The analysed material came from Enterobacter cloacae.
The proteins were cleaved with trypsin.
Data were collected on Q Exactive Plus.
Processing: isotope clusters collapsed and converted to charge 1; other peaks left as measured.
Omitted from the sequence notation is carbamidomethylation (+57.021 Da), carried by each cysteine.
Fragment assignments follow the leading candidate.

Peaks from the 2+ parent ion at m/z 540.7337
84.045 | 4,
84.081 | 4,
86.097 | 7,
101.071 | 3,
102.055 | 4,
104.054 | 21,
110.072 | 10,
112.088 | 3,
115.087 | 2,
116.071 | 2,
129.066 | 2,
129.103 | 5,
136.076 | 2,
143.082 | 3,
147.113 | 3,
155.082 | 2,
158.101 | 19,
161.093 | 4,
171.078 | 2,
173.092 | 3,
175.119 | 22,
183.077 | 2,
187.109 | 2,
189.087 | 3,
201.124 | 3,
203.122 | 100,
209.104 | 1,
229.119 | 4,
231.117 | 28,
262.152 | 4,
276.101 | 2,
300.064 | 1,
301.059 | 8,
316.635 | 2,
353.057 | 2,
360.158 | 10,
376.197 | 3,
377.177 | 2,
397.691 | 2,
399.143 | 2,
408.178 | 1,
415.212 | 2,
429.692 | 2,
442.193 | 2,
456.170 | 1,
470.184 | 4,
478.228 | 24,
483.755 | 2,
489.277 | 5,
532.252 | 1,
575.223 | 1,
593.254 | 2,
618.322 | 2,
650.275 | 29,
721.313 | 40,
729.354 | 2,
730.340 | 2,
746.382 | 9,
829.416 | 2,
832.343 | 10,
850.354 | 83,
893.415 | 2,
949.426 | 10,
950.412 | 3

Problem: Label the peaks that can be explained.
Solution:
  84.05 imm(E-H2O)
  101.07 internal-AG-CO
  102.06 imm(E)
  104.05 imm(M)
  112.09 imm(R-NH3)
  129.07 internal-AG
  161.09 internal-TS-CO
  171.08 internal-TS-H2O
  175.12 y1
  189.09 internal-TS
  201.12 internal-VE-CO
  203.12 a2
  229.12 internal-VE
  231.12 b2
  316.64 y6-H2O++
  360.16 b3
  377.18 y3
  478.23 y4
  593.25 y5
  650.28 y6
  721.31 y7
  832.34 y8-H2O
  850.35 y8
  949.43 y9

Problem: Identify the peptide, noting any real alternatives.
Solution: MVEAGDTSDR
Match probability: 99%
Other contenders: none